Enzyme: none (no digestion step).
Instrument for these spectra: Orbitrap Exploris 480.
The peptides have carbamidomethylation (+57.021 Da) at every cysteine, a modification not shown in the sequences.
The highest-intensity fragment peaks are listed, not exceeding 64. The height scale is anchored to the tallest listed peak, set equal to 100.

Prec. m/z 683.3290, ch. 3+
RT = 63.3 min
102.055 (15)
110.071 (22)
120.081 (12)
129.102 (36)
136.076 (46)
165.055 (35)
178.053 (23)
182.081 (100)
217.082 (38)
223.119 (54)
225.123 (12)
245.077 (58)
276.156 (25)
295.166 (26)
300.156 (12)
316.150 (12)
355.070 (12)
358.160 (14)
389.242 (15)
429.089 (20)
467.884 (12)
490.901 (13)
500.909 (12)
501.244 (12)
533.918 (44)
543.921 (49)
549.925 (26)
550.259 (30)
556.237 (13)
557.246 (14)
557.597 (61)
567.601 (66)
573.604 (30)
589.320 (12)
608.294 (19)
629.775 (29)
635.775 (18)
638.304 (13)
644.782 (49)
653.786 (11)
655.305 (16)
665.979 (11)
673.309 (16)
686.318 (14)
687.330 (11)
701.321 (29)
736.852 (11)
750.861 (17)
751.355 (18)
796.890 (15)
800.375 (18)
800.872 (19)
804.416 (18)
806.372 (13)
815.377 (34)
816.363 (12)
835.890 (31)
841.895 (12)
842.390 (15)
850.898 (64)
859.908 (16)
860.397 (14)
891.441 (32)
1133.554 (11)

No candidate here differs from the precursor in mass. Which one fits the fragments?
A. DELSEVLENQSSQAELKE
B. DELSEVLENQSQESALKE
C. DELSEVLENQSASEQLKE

The answer is DELSEVLENQSSQAELKE, option A. b and y ions with a match: 10 for A, 8 for B and 8 for C.

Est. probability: 99%
Marked peaks:
m/z 102.055: E immonium
m/z 217.082: a2
m/z 245.077: b2
m/z 276.156: y2
m/z 295.166: y5 2+
m/z 358.160: b3
m/z 389.242: y3
m/z 501.244: y9-H2O 2+
m/z 589.320: y5
m/z 655.305: b6-H2O
m/z 673.309: b6
m/z 804.416: y7
m/z 891.441: y8
m/z 1133.554: y10